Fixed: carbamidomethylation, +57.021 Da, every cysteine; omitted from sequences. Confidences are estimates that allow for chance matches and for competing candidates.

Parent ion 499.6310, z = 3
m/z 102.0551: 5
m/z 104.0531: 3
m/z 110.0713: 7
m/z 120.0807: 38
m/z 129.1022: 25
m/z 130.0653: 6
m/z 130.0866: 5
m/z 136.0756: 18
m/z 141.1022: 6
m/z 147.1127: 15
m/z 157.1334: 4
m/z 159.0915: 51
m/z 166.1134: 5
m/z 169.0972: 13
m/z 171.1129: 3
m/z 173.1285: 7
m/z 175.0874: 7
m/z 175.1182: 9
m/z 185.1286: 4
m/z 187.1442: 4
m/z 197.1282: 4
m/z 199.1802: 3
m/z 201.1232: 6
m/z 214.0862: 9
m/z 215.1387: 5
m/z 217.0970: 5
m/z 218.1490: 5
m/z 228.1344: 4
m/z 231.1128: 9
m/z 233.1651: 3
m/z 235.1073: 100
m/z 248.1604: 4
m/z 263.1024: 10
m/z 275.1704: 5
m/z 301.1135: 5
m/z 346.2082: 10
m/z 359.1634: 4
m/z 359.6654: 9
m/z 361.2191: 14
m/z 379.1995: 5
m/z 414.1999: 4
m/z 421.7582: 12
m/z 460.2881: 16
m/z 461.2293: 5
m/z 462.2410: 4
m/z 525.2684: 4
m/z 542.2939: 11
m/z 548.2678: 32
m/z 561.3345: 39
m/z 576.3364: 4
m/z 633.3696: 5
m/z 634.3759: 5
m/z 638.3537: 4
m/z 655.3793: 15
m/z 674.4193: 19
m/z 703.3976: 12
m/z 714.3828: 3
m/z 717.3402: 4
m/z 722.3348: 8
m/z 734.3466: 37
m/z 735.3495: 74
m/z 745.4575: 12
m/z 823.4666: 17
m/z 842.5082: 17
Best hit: LKDANIPAITVSVR (prob. 99%)
Formula: C66H117N19O20
Calculated monoisotopic mass: 1495.8722 Da
Backbone bonds with an ion: 8 of 13
Measured neutral mass: 1495.871 Da
Marked peaks: 175.1182 y1; 301.1135 int. DAN; 361.2191 y3; 414.1999 int. DANI; 421.7582 y8 2+; 460.2881 y4; 525.2684 b5-NH3; 542.2939 b5; 561.3345 y5; 638.3537 b6-NH3; 655.3793 b6; 674.4193 y6; 745.4575 y7; 823.4666 b8; 842.5082 y8

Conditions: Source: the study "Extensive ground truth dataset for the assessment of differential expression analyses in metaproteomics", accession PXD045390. The sample was digested using trypsin. Instrument used: Orbitrap Exploris 480. Fragmentation used: HCD.